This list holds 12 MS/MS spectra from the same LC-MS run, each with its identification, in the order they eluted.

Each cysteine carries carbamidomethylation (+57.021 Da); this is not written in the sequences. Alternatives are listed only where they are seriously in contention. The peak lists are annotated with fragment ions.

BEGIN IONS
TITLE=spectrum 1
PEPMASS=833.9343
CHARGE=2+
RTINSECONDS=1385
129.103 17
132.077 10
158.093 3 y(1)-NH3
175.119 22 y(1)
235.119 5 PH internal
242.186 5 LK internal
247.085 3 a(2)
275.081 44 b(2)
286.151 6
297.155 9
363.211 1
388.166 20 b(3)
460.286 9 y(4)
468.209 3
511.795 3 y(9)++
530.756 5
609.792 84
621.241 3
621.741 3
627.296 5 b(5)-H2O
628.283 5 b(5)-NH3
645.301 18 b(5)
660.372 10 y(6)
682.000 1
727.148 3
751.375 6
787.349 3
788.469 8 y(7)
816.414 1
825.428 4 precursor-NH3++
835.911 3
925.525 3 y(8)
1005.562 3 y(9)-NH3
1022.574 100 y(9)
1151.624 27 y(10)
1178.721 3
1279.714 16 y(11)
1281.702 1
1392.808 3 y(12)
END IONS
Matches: {"NCLKEPHKAEALTR": "99%"}

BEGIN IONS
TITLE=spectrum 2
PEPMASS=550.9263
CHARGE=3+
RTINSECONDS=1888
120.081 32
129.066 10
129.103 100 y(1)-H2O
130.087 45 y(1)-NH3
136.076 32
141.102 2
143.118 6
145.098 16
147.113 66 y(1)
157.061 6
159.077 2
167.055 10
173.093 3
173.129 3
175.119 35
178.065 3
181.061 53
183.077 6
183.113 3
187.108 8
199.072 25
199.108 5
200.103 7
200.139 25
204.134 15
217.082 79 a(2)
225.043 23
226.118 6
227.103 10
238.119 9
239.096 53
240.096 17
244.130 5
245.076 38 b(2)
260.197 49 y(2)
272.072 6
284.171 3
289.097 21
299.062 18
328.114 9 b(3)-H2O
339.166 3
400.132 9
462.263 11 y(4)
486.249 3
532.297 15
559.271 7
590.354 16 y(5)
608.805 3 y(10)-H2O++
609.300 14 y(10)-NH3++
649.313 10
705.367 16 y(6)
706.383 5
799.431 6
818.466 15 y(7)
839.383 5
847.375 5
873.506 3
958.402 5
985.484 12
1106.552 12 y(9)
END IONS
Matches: {"DETAQCQLDKSDLK": "99%"}

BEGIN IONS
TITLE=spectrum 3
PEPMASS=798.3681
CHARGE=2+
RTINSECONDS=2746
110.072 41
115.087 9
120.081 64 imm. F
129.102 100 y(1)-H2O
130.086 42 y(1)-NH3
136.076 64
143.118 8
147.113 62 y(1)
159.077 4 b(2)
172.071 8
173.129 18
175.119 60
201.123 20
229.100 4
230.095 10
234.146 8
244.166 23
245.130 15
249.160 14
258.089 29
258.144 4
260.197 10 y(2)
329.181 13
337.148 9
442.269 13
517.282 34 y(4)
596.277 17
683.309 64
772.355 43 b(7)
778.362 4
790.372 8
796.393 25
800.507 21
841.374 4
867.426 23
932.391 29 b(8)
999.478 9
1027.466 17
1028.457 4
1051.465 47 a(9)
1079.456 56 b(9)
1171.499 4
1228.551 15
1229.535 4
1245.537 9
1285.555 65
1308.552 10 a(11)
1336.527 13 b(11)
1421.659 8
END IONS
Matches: {"SADNRIDCFPCIK": "99%"}

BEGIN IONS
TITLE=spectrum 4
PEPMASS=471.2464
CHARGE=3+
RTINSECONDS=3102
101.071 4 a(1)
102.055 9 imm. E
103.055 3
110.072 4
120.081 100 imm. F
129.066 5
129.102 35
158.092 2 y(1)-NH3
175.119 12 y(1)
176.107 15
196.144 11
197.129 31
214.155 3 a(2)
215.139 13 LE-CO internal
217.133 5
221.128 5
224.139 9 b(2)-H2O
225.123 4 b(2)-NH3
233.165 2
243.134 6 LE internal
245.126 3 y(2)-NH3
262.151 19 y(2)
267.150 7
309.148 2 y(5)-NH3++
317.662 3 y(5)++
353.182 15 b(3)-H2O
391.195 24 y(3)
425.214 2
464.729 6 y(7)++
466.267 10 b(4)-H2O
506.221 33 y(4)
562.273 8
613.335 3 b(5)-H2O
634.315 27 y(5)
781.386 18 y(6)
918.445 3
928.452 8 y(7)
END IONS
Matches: {"QLEIFFKDESR": "99%"}

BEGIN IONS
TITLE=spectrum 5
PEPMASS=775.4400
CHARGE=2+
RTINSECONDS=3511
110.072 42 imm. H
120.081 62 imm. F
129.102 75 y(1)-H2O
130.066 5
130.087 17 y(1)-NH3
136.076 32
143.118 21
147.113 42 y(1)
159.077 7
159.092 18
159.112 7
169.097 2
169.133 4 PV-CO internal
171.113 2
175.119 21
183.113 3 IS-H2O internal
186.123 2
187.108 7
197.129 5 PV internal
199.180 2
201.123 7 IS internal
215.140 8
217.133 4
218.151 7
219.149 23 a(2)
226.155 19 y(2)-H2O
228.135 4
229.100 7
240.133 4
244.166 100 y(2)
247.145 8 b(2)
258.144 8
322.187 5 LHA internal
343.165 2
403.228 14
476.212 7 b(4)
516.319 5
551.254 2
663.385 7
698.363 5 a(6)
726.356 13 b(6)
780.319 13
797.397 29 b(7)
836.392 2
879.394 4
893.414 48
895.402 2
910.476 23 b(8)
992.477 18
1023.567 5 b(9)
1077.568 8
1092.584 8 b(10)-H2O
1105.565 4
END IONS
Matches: {"FVNDLHALISPVPK": "99%"}
Source protein: Peroxisomal membrane protein 11C (PEX11C, Q9LQ73)

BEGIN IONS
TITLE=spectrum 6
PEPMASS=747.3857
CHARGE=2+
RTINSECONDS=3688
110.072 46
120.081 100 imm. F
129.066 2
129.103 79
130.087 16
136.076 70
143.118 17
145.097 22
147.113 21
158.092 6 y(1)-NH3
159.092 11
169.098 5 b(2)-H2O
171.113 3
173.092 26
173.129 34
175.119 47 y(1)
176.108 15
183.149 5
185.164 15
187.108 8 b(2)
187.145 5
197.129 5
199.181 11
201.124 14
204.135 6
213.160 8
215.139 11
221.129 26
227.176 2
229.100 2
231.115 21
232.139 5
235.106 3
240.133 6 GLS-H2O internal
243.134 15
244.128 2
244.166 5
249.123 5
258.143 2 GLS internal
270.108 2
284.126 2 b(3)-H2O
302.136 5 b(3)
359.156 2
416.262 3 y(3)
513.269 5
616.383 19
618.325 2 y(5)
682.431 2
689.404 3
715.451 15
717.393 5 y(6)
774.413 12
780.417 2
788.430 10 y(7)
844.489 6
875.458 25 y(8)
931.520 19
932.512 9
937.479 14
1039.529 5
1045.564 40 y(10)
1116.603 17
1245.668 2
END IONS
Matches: {"VSDFGLSAVSDQIR": "99%"}

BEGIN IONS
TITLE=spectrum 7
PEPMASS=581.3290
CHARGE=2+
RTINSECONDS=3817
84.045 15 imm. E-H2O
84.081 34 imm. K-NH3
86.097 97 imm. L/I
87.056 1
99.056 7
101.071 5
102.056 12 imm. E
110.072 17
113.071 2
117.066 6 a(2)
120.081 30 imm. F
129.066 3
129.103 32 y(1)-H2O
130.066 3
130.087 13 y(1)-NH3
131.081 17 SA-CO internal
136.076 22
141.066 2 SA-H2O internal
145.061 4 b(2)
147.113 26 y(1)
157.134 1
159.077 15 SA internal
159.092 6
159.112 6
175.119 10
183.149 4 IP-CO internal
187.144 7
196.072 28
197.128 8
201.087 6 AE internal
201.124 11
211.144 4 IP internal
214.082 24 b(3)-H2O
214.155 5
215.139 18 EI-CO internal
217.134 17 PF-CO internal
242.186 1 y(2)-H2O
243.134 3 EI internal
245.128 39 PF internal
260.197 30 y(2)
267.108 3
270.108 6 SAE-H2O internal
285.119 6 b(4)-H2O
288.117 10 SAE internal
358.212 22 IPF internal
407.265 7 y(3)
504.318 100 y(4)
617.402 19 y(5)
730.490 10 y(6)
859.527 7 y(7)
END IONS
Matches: {"GSSAEIIPFLK": "99%"}

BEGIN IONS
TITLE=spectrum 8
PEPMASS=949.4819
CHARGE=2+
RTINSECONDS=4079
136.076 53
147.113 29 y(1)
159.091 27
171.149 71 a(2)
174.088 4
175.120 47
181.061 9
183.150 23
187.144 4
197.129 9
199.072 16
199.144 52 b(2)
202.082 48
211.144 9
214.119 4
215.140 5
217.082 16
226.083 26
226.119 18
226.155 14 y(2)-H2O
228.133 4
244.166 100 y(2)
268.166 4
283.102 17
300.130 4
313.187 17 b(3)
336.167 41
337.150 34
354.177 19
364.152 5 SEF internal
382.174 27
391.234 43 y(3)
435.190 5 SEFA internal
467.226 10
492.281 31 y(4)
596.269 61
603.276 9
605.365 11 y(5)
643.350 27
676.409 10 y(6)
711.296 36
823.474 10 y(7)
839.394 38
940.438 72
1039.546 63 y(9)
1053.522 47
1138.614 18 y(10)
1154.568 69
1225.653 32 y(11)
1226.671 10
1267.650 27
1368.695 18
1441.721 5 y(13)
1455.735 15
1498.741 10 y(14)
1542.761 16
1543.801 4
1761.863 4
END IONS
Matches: {"VVNSGSESVSEFALTFPK": "99%"}

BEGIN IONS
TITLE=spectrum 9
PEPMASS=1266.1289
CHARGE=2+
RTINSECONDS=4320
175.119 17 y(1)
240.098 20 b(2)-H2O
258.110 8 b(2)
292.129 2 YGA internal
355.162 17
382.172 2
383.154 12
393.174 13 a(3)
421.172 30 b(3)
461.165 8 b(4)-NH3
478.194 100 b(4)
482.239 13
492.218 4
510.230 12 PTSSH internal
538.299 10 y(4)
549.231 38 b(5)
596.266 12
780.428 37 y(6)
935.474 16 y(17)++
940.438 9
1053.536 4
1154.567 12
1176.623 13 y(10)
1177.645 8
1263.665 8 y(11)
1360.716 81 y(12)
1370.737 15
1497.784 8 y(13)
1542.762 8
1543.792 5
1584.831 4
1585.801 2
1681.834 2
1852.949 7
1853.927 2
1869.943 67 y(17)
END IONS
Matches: {"[Acetyl]-TNYGAIPTSSHPSPAIDLEYISR": "99%"}

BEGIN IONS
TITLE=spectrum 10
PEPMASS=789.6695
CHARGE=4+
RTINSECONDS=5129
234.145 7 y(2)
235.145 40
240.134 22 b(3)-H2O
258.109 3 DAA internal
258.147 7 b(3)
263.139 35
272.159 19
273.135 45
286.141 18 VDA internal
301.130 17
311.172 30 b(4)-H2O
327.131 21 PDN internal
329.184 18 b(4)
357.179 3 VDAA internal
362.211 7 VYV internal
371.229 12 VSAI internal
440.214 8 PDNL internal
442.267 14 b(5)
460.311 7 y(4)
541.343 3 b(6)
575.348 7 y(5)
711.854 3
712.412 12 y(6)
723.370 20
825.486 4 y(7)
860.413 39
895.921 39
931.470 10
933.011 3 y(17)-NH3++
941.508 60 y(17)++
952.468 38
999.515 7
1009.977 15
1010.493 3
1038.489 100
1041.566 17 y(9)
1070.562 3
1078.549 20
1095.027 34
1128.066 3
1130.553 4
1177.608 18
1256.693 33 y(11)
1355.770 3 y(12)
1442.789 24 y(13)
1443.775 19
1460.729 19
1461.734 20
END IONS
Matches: {"AVSAIVYVVDAADPDNLSVSKSELHDLLSK": "90%"}

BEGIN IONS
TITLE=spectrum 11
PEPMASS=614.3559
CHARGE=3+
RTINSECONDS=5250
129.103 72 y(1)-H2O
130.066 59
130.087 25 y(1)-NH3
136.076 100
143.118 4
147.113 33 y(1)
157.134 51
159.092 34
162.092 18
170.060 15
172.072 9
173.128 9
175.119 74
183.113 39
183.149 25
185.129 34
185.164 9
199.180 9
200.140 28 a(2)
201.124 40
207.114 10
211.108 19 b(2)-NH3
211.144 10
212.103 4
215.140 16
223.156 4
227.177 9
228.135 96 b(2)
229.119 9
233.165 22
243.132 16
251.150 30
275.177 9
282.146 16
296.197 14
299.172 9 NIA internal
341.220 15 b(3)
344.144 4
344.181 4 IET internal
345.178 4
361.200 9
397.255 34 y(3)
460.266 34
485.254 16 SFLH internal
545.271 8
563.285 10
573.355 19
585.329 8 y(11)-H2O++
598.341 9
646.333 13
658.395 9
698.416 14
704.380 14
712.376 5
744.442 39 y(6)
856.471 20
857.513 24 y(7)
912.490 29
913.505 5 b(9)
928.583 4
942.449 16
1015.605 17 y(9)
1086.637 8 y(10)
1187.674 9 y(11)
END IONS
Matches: {"LNIAIETASALSFLHIK": "99%"}

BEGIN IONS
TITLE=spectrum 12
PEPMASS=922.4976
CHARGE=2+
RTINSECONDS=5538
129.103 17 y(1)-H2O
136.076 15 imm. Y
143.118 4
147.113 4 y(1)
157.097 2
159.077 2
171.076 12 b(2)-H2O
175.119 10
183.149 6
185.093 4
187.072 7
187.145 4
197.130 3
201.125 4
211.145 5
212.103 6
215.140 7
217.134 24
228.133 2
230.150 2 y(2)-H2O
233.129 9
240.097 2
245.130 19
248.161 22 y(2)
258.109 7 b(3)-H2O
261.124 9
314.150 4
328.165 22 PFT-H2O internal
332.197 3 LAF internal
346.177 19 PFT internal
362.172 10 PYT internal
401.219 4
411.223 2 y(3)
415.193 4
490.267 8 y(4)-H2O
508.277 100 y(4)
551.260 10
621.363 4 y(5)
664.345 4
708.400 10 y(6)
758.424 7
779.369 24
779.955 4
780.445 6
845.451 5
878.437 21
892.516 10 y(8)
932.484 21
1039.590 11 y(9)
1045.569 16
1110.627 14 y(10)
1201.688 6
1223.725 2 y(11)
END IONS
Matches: {"STSPFTLAFLASLPYTK": "99%"}

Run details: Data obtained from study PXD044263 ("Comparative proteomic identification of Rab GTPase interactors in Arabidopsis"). This one is from Arabidopsis thaliana. The study sought candidate interactors of post-Golgi Rab GTPases in Arabidopsis roots. GFP-tagged RAB-A5c, RAB-A2a and RAB-G3f were pulled down with anti-GFP beads from crosslinked microsomes, with untagged wild-type Col-0 plants as control, about three replicates per line. Interactor lists were ranked by comparing the proteomes. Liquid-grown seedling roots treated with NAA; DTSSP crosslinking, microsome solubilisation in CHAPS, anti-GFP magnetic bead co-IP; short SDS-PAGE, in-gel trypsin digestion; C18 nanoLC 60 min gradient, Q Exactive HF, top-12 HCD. Sample conditions: strain: Col-0; material: roots; treatment: naphthyl acetic acid; dose: 5 µM; time: 3 days after treatment (17 days growth); medium: 0.3x Murashige and Skoog, 1% sucrose, liquid; extract: anti-GFP co-immunoprecipitation of crosslinked microsomes. Protease for the digest: trypsin.